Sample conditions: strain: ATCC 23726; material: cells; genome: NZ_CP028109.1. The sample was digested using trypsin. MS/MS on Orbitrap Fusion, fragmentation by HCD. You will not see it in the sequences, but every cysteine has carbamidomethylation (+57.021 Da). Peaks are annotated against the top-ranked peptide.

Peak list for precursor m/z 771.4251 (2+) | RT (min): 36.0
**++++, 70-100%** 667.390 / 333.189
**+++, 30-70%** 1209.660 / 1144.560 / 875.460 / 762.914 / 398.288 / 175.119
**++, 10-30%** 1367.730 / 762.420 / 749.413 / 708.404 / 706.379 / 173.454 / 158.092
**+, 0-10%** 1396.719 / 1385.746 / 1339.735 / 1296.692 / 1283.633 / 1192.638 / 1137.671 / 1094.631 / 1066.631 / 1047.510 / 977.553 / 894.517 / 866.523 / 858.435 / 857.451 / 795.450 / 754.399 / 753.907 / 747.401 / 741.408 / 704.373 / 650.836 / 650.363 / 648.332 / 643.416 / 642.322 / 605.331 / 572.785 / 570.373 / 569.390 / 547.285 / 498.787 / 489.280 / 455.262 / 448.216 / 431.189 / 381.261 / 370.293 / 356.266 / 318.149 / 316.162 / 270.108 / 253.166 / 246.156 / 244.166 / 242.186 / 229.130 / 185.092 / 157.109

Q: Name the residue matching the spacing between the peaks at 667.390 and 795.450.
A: The observed gap, 128.060, agrees with the residue mass of glutamine (Q), 128.059.

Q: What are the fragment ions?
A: 157.109 = y1-H2O | 158.092 = y1-NH3 | 175.119 = y1 | 229.130 = y2-NH3 | 242.186 = b2 | 246.156 = y2 | 270.108 = internal PGD | 316.162 = y3-NH3 | 333.189 = y3 | 370.293 = a3 | 381.261 = b3-NH3 | 398.288 = b3 | 431.189 = y4-NH3 | 448.216 = y4 | 489.280 = b9-H2O^2+ | 547.285 = y5 | 572.785 = y11^2+ | 605.331 = b11^2+ | 642.322 = y12-NH3^2+ | 648.332 = y6 | 650.363 = b6-NH3 | 650.836 = y12^2+ | 667.390 = b6 | 747.401 = y7 | 762.420 = p-H2O^2+ | 762.914 = p-NH3^2+ | 795.450 = b7 | 857.451 = y8-H2O | 858.435 = y8-NH3 | 866.523 = a8 | 875.460 = y8 | 894.517 = b8 | 977.553 = b9-H2O | 1047.510 = y10 | 1094.631 = b10 | 1144.560 = y11 | 1192.638 = b11-NH3 | 1209.660 = b11 | 1283.633 = y12-NH3 | 1296.692 = b12 | 1339.735 = a13 | 1367.730 = b13 | 1396.719 = y13-NH3

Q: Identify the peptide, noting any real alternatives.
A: KLRPGDQVTVDSAR
Probability: 0.99

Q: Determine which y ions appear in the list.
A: y1, y2, y3, y4, y5, y6, y7, y8, y10, y11 and y12.

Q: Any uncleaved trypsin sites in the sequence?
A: Count: 1. Location: after K1.